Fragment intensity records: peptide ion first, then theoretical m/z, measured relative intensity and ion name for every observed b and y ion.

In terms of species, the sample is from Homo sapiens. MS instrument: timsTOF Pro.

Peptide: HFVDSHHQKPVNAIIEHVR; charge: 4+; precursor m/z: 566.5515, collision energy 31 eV
1213.586  24 b10; 1147.658  11 y10; 1116.533  12 b9
1050.605  8 y9; 988.438  16 b8; 951.537  26 y8
940.498  11 y16++; 860.380  9 b7; 837.494  30 y7
805.913  19 b14++; 770.939  25 y13++; 766.457  51 y6
749.371  13 b13++; 723.321  8 b6; 713.852  19 b12++
702.410  13 y12++; 656.831  36 b11++; 653.373  97 y5
638.380  14 y11++; 586.262  29 b5; 574.333  19 y10++
558.770  17 b9++; 540.289  100 y4; 499.230  9 b4
494.723  21 b8++; 476.272  33 y8++; 430.694  24 b7++
419.251  18 y7++; 411.246  26 y3; 384.203  18 b3
362.164  2 b6++; 327.190  40 y5++; 285.135  23 b2
274.187  20 y2

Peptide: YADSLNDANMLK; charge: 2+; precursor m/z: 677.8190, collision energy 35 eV
1120.530  38 y10; 1005.503  68 y9; 964.401  94 b9
805.387  93 y7; 691.344  100 y6; 664.294  92 b6
576.317  63 y5; 550.251  67 b5; 505.280  83 y4

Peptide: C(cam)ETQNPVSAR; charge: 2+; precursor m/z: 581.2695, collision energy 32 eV
1001.501  9 y9; 872.458  76 y8; 771.411  15 y7
730.282  1 b6; 643.352  59 y6; 633.230  13 b5
529.309  100 y5; 519.187  11 b4; 432.257  10 y4
391.128  29 b3; 333.188  9 y3; 290.081  24 b2
246.156  11 y2

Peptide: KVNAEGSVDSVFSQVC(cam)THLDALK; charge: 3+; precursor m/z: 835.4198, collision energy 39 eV
1418.710  47 y12; 1320.643  12 b13; 1271.641  30 y11
1233.611  16 b12; 1188.579  51 y22++; 1184.609  39 y10
1179.573  47 b22++; 1139.044  15 y21++; 1123.031  43 b21++
1087.513  22 b20++; 1086.543  100 b11; 1082.023  7 y20++
1056.551  28 y9; 1046.504  19 y19++; 1029.999  29 b19++
987.474  28 b10; 981.983  38 y18++; 957.482  74 y8
900.442  83 b9; 860.422  51 y15++; 802.909  42 y14++
797.452  61 y7; 785.415  34 b8; 774.389  43 b15++
759.393  17 y13++; 724.854  40 b14++; 709.858  39 y12++
696.404  40 y6; 686.347  37 b7; 660.825  30 b13++
636.324  40 y11++; 617.309  31 b12++; 599.315  31 b6
592.808  47 y10++; 559.345  17 y5; 543.775  83 b11++
542.293  23 b5; 528.779  71 y9++; 494.241  53 b10++
479.245  86 y8++; 450.725  9 b9++; 446.261  24 y4
413.251  49 b4; 331.234  33 y3; 260.197  37 y2